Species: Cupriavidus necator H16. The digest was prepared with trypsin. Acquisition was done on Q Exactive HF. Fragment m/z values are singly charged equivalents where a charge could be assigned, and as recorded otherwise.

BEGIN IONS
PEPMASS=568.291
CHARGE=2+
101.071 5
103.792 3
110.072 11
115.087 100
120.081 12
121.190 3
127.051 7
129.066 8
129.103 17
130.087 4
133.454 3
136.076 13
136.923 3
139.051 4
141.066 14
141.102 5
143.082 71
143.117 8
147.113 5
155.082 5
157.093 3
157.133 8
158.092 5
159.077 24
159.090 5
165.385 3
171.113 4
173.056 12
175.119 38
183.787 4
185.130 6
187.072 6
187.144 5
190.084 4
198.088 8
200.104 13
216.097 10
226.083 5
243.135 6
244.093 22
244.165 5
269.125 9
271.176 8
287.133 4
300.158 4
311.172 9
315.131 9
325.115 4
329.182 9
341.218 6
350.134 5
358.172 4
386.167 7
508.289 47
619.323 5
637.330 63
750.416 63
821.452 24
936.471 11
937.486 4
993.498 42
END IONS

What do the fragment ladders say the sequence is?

In neutral form, the 2+ precursor at m/z 568.291 has a mass of 1134.567 Da.

y ladder (C-terminus first), start = water + proton (19.018):
y1 175.119: +156.101 = R
y ion 508.289: +333.170 = unidentified residues
y ion 637.330: +129.041 = E
y ion 750.416: +113.086 = L/I
y ion 821.452: +71.036 = A
y ion 936.471: +115.019 = D
y ion 993.498: +57.027 = G
From the end of the y ladder to the whole peptide (MH+): 142.08 = a mass that would fit A + A

Series: b; read from: N-terminus; start: a proton (1.007):
b2 143.082: +142.075 = a mass that would fit A + A
b3 200.104: +57.022 = G
b4 315.131: +115.027 = D
b5 386.167: +71.036 = A

Reading, N- to C-terminus: {142.075}GDALE{333.170}R (unresolved stretches are given as masses). L is written for L/I.

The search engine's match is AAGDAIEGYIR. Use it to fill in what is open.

142.075 = AA (calculated 142.074)
333.170 = GYI (calculated 333.169)
The peptide's calculated mass is 1134.567 Da.

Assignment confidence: very high
Matched peaks: 175.119 y1; 508.289 y4; 637.330 y5; 750.416 y6; 821.452 y7; 936.471 y8; 993.498 y9; 143.082 b2; 200.104 b3; 315.131 b4; 386.167 b5; 158.092 y1-17; 271.176 y2-17; 619.323 y5-18; 115.087 a2; 287.133 a4; 358.172 a5; 101.071 internal AG-28; 129.066 internal AG; 157.133 internal AI-28; 159.077 internal DA-28; 173.056 internal GD; 185.130 internal AI; 187.072 internal DA; 243.135 internal IE; 244.093 internal AGD; 300.158 internal DAI; 350.134 internal EGY; 136.076 imm Y